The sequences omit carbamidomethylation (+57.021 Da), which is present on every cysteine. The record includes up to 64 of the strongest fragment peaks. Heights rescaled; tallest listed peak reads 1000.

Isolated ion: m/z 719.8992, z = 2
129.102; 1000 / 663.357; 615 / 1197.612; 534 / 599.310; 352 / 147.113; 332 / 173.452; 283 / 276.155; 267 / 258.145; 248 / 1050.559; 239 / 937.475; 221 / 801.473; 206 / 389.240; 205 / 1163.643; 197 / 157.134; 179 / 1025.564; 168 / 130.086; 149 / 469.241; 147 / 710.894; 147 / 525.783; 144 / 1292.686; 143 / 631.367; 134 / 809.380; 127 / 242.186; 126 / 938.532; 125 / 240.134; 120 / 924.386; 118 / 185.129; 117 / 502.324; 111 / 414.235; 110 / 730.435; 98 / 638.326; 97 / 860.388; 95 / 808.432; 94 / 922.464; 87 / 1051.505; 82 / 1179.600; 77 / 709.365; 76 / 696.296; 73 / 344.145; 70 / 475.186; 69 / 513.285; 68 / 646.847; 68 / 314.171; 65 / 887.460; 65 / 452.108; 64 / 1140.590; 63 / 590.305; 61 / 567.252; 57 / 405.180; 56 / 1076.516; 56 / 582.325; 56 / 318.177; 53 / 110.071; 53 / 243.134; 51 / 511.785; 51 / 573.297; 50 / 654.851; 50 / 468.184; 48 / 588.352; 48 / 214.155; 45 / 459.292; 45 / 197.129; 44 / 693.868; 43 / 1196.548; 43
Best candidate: IKGDSHAVEILEK, probability 0.99
Modifications: none
Chemical formula: C63H107N17O21
Mass error: +0.8 ppm
Cleavages seen: 12 of 12
Marked peaks:
ion	m/z
imm H	110.07
y1-H2O	129.10
y1-NH3	130.09
y1	147.11
b2	242.19
internal EI	243.13
y2-H2O	258.15
y2	276.16
y3	389.24
b4	414.24
b9++	469.24
y4	502.32
y9++	513.29
b10++	525.78
b11++	582.33
y11-H2O++	590.31
y11++	599.31
y5	631.37
b6	638.33
b12++	646.85
y12++	663.36
b7	709.37
p-H2O++	710.89
y6	730.44
y7	801.47
b8	808.43
b9	937.48
y8	938.53
y9	1025.56
b10	1050.56
y10	1140.59
b11	1163.64
y11-H2O	1179.60
y11	1197.61
b12	1292.69

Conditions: Species in the dataset: Sulfurospirillum multivorans and Sulfurospirillum cavolei NBRC 109482. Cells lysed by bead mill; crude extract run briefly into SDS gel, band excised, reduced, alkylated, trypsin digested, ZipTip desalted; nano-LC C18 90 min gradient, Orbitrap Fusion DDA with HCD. Recorded for this sample: material: cells; extract: crude extract, short SDS gel cleanup. The digest was prepared with trypsin. Instrument: Orbitrap Fusion, HCD.